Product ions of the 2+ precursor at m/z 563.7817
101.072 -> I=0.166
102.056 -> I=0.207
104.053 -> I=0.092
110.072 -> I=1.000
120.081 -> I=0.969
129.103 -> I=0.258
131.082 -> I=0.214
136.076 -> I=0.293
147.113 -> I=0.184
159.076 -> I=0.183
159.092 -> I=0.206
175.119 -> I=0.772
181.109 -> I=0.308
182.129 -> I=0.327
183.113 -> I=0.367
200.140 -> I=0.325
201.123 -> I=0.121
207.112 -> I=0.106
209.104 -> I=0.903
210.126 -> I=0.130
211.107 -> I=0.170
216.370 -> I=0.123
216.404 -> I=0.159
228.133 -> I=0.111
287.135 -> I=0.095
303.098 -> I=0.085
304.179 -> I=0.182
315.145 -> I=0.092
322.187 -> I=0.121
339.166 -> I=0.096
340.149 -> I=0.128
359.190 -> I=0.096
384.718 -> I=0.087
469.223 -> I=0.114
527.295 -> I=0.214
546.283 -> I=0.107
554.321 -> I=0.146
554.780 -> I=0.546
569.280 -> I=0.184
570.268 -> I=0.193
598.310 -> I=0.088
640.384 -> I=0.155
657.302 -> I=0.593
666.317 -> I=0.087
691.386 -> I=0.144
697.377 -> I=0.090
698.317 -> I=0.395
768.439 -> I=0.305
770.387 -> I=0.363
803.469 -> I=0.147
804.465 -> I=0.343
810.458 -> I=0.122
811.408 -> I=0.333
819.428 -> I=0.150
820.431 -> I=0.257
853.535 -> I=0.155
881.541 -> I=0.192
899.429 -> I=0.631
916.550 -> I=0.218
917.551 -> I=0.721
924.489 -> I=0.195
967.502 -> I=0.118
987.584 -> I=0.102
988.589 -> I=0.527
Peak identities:
y1 +R 175.12
y3 +MY 469.22
y4 +T 570.27
y5 +S 657.30
y6 +L 770.39
y7 +E 899.43
b2 +QV 228.13
b2-H2O 210.13
b2-NH3 211.11
b3-H2O 339.17
b3-NH3 340.15
a1 101.07
a2 200.14
p-H2O++ 554.78
imm. E 102.06
imm. M 104.05
imm. Y 136.08
Suggested sequence: QVELSTMYR
Estimated probability: 99%
Mods: none
Chemical formula: C48H79N13O16S
Matched intensity: 30%
Cleavages seen: 6 of 8
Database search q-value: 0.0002
Source protein: Glutamate receptor ionotropic, NMDA 1 (GRIN1, Q05586)
Protein positions: 696-704
Taxon: Homo sapiens
Neutral mass: 1125.549 Da
Likely interfering peptide: LREQLQLLEEQHR, 3+, precursor 564.65. Ions: b4 527.30, y4 569.28, y5 698.32, b6 768.44, y6 811.41, y7 924.49

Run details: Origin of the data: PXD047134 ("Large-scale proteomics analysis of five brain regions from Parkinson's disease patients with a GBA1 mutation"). The analysed material came from Homo sapiens. The sample: material: brain tissue; clinical group: idiopathic Parkinson's disease. The digestion used trypsin. Instrument: Q Exactive HF; fragmentation: HCD.